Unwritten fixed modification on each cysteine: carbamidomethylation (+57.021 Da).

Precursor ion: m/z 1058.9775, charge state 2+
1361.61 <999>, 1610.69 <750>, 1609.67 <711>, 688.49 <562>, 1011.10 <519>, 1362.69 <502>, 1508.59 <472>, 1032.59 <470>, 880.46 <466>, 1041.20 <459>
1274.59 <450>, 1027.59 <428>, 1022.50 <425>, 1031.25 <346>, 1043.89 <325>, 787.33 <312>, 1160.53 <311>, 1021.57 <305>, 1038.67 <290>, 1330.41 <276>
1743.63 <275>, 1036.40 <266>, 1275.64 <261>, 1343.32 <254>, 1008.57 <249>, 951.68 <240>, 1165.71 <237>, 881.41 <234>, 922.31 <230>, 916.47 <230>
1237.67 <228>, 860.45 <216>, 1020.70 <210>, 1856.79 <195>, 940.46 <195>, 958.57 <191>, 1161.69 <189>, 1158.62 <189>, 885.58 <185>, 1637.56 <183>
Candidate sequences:
* GFGFVTM[Oxidation]SNEDEVNEALNK, probability 99%
PTMs: oxidation on M7
Chemical formula: C90H137N23O34S
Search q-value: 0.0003
Organism: Ceratopteris richardii
Measured neutral mass: 2115.940 Da
Order taken from the database: G1-V5, E10-D11, N14-A16, N18-K19
Explained peaks: 688.49: y6; 787.33: y7; 916.47: y8; 1160.53: y10; 1161.69: y10 13C; 1274.59: y11; 1275.64: y11 13C; 1330.41: b12; 1361.61: y12; 1362.69: y12 13C; 1508.59: y13; 1609.67: y14; 1610.69: y14 13C; 1743.63: b16; 1856.79: b17

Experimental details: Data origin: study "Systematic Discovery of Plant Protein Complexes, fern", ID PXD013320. Sampled organism(s): Ceratopteris richardii. The sample: run type: fraction series; material: frond extract; extract: native extract, size exclusion chromatography. Digestion of the proteins employed trypsin. The instrument used was Orbitrap Fusion. Low-resolution MS/MS; allow 0.5 m/z on fragment masses.